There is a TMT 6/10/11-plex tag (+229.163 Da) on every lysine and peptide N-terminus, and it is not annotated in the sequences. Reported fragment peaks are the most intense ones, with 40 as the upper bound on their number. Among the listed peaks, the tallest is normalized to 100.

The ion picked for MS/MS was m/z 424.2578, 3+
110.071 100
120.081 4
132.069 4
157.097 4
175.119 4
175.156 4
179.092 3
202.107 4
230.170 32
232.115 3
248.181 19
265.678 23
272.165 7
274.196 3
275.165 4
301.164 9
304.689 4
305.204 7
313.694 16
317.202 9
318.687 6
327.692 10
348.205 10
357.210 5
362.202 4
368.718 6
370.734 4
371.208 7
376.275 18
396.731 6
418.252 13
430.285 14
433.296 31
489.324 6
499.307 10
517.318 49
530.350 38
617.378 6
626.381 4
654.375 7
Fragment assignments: imm. H = 110.071; intact tag = 230.170; y3²⁺ = 265.678; b1 = 317.202; b4-H2O²⁺ = 318.687; b4²⁺ = 327.692; b5-H2O²⁺ = 362.202; y5-H2O²⁺ = 368.718; b5²⁺ = 371.208; y1 = 376.275; parent-H2O³⁺ = 418.252; b2 = 430.285; y2 = 433.296; a3 = 489.324; b3-H2O = 499.307; b3 = 517.318; y3 = 530.350; y4 = 617.378; a4 = 626.381; b4 = 654.375
Shortlist:
* SLSHSPGK	99%
PTMs: only the fixed ones
Elemental formula: C50[13C]8H97N13[15N]2O16
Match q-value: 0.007
Observed mass: 1269.752 Da
Order not shown by the fragments: none

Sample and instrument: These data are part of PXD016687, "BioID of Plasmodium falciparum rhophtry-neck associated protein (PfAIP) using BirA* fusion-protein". Sample source (organism): Plasmodium falciparum. Conditions of this sample: material: schizont-infected erythrocytes; genotype: PfAIP-2xFKBP-GFP with mCherry-FRB-BirA* ligase; extract: streptavidin enrichment of biotinylated proteins; method: TMT labelling, nanoLC-MS/MS Q Exactive Plus, positive DDA; mixed samples: rapalog-treated and untreated. Cleaved with trypsin.